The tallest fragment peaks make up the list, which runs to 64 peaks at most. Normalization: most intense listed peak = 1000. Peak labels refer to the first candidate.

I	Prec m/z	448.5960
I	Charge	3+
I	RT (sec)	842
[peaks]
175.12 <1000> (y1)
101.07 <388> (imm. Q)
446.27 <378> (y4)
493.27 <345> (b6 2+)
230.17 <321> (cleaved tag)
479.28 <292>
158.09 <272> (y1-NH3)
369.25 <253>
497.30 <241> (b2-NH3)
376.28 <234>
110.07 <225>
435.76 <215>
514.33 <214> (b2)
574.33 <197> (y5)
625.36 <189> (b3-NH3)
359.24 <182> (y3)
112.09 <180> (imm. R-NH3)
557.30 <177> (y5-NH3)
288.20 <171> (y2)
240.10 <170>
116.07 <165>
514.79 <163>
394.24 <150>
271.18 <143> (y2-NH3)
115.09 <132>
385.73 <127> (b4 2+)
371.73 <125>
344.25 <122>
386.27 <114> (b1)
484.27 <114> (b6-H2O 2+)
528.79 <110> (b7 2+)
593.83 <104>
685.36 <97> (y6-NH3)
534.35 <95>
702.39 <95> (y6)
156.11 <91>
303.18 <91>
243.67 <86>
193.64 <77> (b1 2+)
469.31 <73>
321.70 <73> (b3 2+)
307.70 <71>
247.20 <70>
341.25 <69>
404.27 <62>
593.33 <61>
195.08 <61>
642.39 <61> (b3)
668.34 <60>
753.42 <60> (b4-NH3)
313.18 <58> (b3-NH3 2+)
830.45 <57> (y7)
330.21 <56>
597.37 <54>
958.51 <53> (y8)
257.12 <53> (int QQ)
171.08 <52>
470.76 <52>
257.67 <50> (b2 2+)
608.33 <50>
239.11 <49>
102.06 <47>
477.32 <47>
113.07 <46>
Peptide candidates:
1. [TMT6plex]-RQQQQSALR [confident]
Modifications: a TMT 6/10/11-plex tag on the N-terminus; Formula: C52[13C]4H99N20[15N]O17; Mass error: +2.2 ppm; Explained intensity: 60%; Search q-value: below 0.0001; Protein match: Myosin-14 (Myh14, Q6URW6); Location: 830-838; Stretches of unproven order: none

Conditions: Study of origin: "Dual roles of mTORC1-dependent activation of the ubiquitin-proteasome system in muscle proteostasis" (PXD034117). The sample was obtained from Mus musculus. Experimental condition: material: skeletal muscle. Digest: trypsin. Measured on Q Exactive HF.